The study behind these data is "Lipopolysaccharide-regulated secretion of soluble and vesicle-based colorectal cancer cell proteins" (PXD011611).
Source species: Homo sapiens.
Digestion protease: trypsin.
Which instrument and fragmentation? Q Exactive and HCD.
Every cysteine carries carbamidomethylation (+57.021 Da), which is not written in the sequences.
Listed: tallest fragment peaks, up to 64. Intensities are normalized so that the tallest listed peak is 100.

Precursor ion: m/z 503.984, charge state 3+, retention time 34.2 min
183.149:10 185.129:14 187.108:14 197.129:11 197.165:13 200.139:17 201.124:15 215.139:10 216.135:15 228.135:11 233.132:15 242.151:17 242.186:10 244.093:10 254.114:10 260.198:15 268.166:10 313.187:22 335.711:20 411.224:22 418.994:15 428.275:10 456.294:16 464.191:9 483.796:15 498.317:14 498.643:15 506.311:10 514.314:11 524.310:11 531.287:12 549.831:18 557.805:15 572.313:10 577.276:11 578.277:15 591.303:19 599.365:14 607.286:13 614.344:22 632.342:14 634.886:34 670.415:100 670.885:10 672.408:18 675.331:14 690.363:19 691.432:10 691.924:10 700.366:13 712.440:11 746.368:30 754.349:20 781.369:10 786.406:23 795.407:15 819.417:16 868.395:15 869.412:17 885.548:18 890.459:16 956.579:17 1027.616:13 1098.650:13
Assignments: 260.198: y2 +IK, 670.415: y6, 335.711: y6²⁺, 885.548: y8 +SK, 956.579: y9 +A, 1027.616: y10 +A, 514.314: y10²⁺, 1098.650: y11 +A, 549.831: y11²⁺, 599.365: y12²⁺ +V, 634.886: y13²⁺ +A, 691.432: y14²⁺ +I, 242.186: b2 +KI, 712.440: b8, 498.317: precursor-NH3³⁺, 242.151: int(AVA), 268.166: int(PAV), 313.187: int(SKP), 411.224: int(PAVE(+14.02)), 524.310: int(PAVE(+14.02)I)
Candidate: KIAVAAASKPAVE(+14.02)IK, good, 85%
PTMs: methylation on E13
Calculated monoisotopic mass: 1508.9290 Da
Share of listed intensity explained: 39%
Cleavages seen: 10 of 14
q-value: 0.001
Species: Homo sapiens